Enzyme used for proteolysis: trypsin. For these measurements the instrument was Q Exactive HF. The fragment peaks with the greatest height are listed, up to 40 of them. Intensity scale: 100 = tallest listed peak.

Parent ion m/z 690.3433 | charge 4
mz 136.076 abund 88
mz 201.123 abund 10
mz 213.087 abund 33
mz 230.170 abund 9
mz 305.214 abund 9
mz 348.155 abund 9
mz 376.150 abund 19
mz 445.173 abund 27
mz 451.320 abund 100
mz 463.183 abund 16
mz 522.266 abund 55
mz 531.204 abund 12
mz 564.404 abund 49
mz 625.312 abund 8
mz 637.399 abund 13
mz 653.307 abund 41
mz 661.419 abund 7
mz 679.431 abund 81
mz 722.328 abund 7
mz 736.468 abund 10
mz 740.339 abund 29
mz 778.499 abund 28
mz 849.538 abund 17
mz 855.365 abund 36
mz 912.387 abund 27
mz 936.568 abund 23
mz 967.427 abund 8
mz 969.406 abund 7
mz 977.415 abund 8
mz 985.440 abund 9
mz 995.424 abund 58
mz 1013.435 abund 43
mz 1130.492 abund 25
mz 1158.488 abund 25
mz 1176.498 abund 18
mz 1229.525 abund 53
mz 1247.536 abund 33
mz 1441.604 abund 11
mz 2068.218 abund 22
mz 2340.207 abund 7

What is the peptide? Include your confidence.
* [TMTpro]-GC[Carbamidomethyl]MSDGTYAPDYSLSAVDLK[TMTpro], probability 99%

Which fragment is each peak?
immonium Y 136.076; int. SL 201.123; int. PD 213.087; tag ion 305.214; int. PDY 376.150; y1 451.320; int. PDYS 463.183; b2 522.266; y2 564.404; a3 625.312; b3 653.307; y3-H2O 661.419; y3 679.431; b4-H2O 722.328; b4 740.339; y4 778.499; y5 849.538; b5 855.365; b6 912.387; y6 936.568; a7 985.440; b7-H2O 995.424; b7 1013.435; b8-H2O 1158.488; b8 1176.498; b9-H2O 1229.525; b9 1247.536; b11-H2O 1441.604

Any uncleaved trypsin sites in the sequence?
The peptide contains none.